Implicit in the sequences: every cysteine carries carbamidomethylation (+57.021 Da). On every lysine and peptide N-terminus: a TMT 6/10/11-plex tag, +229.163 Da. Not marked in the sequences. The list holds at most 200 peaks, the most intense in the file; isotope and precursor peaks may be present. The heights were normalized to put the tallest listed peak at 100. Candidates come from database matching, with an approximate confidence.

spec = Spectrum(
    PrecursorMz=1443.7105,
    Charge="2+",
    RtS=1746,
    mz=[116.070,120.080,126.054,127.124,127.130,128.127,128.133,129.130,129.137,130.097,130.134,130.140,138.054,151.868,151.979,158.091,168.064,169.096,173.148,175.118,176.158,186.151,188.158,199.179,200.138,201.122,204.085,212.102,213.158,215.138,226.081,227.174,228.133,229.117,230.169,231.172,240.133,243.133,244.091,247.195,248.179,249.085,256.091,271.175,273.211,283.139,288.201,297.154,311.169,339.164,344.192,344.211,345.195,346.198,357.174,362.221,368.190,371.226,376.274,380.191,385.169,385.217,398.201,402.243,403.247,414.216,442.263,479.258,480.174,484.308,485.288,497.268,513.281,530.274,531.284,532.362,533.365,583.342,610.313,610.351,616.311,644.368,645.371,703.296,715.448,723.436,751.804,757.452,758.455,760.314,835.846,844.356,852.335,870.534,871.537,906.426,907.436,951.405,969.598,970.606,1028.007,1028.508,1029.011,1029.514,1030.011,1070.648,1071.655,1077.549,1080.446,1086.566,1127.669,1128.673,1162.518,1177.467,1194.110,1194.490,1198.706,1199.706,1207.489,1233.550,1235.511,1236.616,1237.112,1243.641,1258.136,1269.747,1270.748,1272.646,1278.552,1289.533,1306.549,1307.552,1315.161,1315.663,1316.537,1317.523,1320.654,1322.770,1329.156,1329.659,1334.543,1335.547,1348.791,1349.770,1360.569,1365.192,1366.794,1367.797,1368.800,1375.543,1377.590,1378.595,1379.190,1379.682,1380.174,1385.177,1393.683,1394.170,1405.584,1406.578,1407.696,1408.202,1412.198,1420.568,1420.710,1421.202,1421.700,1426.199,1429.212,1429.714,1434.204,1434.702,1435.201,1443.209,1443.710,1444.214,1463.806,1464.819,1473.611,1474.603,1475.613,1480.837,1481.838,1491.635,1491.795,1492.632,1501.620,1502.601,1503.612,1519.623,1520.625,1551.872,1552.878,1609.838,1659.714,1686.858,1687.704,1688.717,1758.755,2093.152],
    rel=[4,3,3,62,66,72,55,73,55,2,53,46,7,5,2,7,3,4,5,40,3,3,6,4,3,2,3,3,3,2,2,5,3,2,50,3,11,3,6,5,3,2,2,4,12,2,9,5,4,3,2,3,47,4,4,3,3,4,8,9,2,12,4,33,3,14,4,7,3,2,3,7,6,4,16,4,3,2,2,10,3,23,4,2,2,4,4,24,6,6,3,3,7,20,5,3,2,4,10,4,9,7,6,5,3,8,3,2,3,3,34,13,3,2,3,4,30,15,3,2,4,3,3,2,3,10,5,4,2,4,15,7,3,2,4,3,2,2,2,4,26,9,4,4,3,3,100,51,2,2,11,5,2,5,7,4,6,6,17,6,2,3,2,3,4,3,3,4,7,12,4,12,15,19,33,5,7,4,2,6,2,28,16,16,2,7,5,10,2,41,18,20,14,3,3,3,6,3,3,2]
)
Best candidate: CVGSEVENACANPAAGTVILLENLR - 0.90
Modified residues: only the fixed ones
Monoisotopic mass: 2885.4578 Da
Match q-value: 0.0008
Neutral mass: 2885.406 Da
Stretches of unproven order: C1-C10
Marked peaks: y13 = 1366.794; reporter ion = 129.130; reporter ion = 128.127; reporter ion = 127.130; reporter ion = 127.124; reporter ion = 129.137; reporter ion = 128.133; reporter ion = 130.134; y13 13C = 1367.797; whole tag = 230.169; reporter ion = 130.140; y1 = 175.118; y10 = 1127.669; y3 = 402.243; y11 = 1198.706; y14 = 1480.837; y6 = 757.452; y5 = 644.368; y15 = 1551.872; y7 = 870.534; y4 = 531.284; y14 13C = 1481.838; y11 13C = 1199.706; y15 13C = 1552.878; y10 13C = 1128.673; y3-NH3 = 385.217; PAA internal = 240.133; y8 = 969.598; y12 = 1269.747; y2 = 288.201; y9 = 1070.648; y1-NH3 = 158.091; PAAGTV internal = 497.268; y14-NH3 = 1463.806; EN internal = 244.091; y6 13C = 758.455; PAAG internal = 297.154; y7 13C = 871.537; y12 13C = 1270.748; IL internal = 227.174; LEN internal = 357.174; IL-CO internal = 199.179; PA internal = 169.096; GTVI internal = 371.226; y2-NH3 = 271.175; y13-NH3 = 1349.770; y5 13C = 645.371; y14-NH3 13C = 1464.819; y8 13C = 970.606; PAAGT internal = 398.201; y13-H2O = 1348.791; NL internal = 228.133; NP internal = 212.102; VI internal = 213.158; NL-CO internal = 200.138; whole tag 13C = 231.172; LEN-H2O internal = 339.164; y3 13C = 403.247; LE internal = 243.133; y9 13C = 1071.655; LE-CO internal = 215.138; y13 13C2 = 1368.800; TV internal = 201.122; EV internal = 229.117; EN-H2O internal = 226.081; ANP internal = 283.139

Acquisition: Protease: trypsin. The fragmentation method was HCD.